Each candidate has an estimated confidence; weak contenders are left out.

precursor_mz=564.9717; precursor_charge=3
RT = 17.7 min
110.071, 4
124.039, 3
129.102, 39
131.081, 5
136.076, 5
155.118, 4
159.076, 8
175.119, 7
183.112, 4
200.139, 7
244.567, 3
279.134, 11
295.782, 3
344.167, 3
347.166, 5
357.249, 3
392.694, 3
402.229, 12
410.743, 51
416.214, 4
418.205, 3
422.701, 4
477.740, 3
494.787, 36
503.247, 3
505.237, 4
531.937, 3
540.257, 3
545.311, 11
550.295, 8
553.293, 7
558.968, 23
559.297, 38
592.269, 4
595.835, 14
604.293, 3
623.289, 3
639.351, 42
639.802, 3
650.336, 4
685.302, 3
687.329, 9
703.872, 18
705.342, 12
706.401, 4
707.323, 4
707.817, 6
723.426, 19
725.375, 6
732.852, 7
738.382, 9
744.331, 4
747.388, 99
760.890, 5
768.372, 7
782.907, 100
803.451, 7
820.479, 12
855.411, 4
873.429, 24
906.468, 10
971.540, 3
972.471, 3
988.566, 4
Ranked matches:
  KASESTTPAPPTPRPR 99%
Formula: C72H121N23O24
Monoisotopic mass: 1691.8955 Da
Intensity explained: 76%
Cleavages seen: 10 of 15
Species: Homo sapiens
Ions assigned: 131.08 (internal AS-CO) | 159.08 (internal AS) | 175.12 (y(1)) | 183.11 (b(2)-NH3) | 200.14 (b(2)) | 344.17 (b(7)-H2O 2+) | 392.69 (b(8)-H2O 2+) | 402.23 (y(7)-NH3 2+) | 410.74 (y(7) 2+) | 416.21 (b(4)) | 494.79 (y(9) 2+) | 503.25 (b(5)) | 545.31 (y(10) 2+) | 558.97 (precursor-H2O 3+) | 559.30 (precursor-NH3 3+) | 595.84 (y(11) 2+) | 604.29 (b(6)) | 639.35 (y(12) 2+) | 687.33 (b(7)-H2O) | 703.87 (y(13) 2+) | 705.34 (b(7)) | 706.40 (y(6)-NH3) | 723.43 (y(6)) | 738.38 (y(14)-H2O 2+) | 747.39 (y(14) 2+) | 782.91 (y(15) 2+) | 803.45 (y(7)-NH3) | 820.48 (y(7)) | 873.43 (b(9)) | 971.54 (y(9)-NH3) | 988.57 (y(9))

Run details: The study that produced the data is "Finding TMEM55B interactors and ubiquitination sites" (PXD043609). organism=Homo sapiens. Sample conditions: strain: U2OS; material: cells; genotype: overexpression of TMEM55B-GFP; extract: GFP immunoprecipitation, gel bands. Digest: trypsin. Mass spectrometer Orbitrap Fusion Lumos, fragmentation HCD.